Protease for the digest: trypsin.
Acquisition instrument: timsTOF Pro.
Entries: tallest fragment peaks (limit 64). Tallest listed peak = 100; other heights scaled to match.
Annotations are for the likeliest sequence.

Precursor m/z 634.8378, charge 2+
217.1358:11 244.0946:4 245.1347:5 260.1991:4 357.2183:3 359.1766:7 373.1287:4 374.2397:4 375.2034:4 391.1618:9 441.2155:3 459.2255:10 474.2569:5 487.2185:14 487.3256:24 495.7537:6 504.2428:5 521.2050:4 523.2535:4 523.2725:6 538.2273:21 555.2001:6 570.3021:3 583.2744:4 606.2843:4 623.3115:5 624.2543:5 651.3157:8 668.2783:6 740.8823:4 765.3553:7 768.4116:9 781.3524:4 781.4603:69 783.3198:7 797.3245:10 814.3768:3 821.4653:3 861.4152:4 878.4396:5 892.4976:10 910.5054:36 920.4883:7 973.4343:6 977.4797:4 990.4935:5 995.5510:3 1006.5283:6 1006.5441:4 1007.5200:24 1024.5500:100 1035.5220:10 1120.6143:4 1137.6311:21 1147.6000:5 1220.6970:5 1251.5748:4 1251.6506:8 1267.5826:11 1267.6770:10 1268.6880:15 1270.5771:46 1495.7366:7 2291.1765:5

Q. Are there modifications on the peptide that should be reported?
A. No, nothing to report.

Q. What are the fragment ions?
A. 1024.5500 y8 | 781.4603 y6 | 910.5054 y7 | 487.3256 y4 | 1007.5200 y8-NH3 | 1137.6311 y9 | 217.1358 a2 | 892.4976 y7-H2O | 391.1618 NEF internal | 359.1766 b3 | 1006.5283 y8-H2O | 245.1347 b2 | 260.1991 y2 | 1120.6143 y9-NH3 | 374.2397 y3 | 375.2034 FLN internal | 244.0946 NE internal | 357.2183 y3-NH3

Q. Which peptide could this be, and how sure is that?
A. MLNEFFLNIK (0.99)

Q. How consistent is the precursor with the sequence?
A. The error is -1.9 ppm relative to the theoretical m/z of 634.8390.

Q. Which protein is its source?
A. Cysteine--tRNA ligase, cytoplasmic (XAT740_LOCUS21870, A0A814U009, Adineta ricciae), residues 445 to 454.